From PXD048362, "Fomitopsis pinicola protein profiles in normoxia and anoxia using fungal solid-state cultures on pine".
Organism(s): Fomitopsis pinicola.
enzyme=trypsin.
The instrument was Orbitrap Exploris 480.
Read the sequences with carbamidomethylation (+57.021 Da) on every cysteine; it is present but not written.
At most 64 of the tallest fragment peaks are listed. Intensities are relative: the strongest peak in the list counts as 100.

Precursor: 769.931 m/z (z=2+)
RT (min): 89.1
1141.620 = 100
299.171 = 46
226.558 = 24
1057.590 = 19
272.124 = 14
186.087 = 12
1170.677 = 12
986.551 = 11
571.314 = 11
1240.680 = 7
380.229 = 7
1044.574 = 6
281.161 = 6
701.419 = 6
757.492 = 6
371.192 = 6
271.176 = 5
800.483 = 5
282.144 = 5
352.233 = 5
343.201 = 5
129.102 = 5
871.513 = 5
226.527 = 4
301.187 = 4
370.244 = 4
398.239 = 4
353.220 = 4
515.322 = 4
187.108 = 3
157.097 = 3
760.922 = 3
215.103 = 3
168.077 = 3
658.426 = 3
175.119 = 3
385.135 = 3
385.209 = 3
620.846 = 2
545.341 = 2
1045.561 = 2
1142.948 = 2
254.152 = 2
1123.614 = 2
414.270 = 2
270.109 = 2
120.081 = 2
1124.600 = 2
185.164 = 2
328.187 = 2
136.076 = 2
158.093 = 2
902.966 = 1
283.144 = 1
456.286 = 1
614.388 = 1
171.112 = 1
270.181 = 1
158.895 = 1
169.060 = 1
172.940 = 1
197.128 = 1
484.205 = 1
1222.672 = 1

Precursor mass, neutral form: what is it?
The neutral mass is 1537.847 Da, from (m/z − 1.00728) × 2.

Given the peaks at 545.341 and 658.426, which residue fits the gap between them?
They sit 113.085 apart, and that matches leucine or isoleucine (L/I) (residue mass 113.084).

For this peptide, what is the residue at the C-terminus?
R (arginine).

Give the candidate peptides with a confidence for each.
QGLVPGDDVLSVLAR
Reliability: secure
Competing matches: nothing close

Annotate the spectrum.
1141.620 (y11) | 299.171 (b3) | 186.087 (b2) | 571.314 (y11++) | 1240.680 (y12) | 380.229 (b4-H2O) | 1044.574 (y10) | 281.161 (b3-H2O) | 757.492 (y7) | 271.176 (a3) | 282.144 (b3-NH3) | 370.244 (y7-H2O++) | 398.239 (b4) | 187.108 (internal-SV) | 760.922 (p-H2O++) | 215.103 (internal-DV) | 168.077 (b2-H2O) | 658.426 (y6) | 175.119 (y1) | 385.135 (internal-PGDD) | 620.846 (y12++) | 545.341 (y5) | 254.152 (internal-VPG) | 1123.614 (y11-H2O) | 270.109 (internal-PGD) | 1124.600 (y11-NH3) | 328.187 (internal-DVL) | 158.093 (a2) | 171.112 (internal-GL) | 270.181 (internal-GLV) | 169.060 (b2-NH3) | 197.128 (internal-VP) | 484.205 (internal-PGDDV) | 1222.672 (y12-H2O)

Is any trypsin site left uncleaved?
No site was missed.